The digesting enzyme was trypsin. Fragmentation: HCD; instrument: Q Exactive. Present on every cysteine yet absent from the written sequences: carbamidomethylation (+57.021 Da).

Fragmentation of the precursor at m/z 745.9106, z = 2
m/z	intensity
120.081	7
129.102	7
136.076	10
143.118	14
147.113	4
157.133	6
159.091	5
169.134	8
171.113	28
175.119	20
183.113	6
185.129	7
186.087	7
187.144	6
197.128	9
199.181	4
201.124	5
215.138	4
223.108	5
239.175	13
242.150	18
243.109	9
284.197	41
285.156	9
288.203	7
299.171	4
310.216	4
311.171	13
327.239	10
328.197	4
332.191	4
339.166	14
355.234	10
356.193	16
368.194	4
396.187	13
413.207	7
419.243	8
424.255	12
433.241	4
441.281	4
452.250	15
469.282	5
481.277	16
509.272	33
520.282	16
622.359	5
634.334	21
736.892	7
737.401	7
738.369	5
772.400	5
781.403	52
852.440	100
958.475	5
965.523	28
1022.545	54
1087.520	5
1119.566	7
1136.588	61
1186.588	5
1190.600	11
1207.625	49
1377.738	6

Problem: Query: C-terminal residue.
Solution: That is arginine (R).

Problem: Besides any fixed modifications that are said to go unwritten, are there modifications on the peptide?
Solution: No.

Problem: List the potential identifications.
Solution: IGIANGLAFNTMLR 0.99

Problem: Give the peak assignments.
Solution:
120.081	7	F immonium
129.102	7	unassigned
136.076	10	unassigned
143.118	14	a2
147.113	4	unassigned
157.133	6	IA-CO internal
159.091	5	unassigned
169.134	8	unassigned
171.113	28	b2
175.119	20	y1
183.113	6	unassigned
185.129	7	IA internal
186.087	7	AN internal
187.144	6	unassigned
197.128	9	unassigned
199.181	4	unassigned
201.124	5	unassigned
215.138	4	unassigned
223.108	5	unassigned
239.175	13	unassigned
242.150	18	GIA internal
243.109	9	ANG internal
284.197	41	b3
285.156	9	NGL internal
288.203	7	y2
299.171	4	IAN internal
310.216	4	unassigned
311.171	13	unassigned
327.239	10	a4
328.197	4	unassigned
332.191	4	unassigned
339.166	14	unassigned
355.234	10	b4
356.193	16	GIAN internal
368.194	4	unassigned
396.187	13	unassigned
413.207	7	unassigned
419.243	8	y3
424.255	12	unassigned
433.241	4	unassigned
441.281	4	a5
452.250	15	b5-NH3
469.282	5	b5
481.277	16	unassigned
509.272	33	b6-NH3
520.282	16	unassigned
622.359	5	b7-NH3
634.334	21	y5
736.892	7	unassigned
737.401	7	prec-NH3²⁺
738.369	5	unassigned
772.400	5	unassigned
781.403	52	y6
852.440	100	y7
958.475	5	unassigned
965.523	28	y8
1022.545	54	y9
1087.520	5	unassigned
1119.566	7	y10-NH3
1136.588	61	y10
1186.588	5	b12-NH3
1190.600	11	y11-NH3
1207.625	49	y11
1377.738	6	y13

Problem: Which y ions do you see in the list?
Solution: y1, y2, y3, y5, y6, y7, y8, y9, y10, y11 and y13.

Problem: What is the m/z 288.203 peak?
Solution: Ion y2 is the peak at m/z 288.203: the last 2 residues (LR), charge 1+.

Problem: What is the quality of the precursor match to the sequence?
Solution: The expected m/z is 745.9110, making the error -0.6 ppm.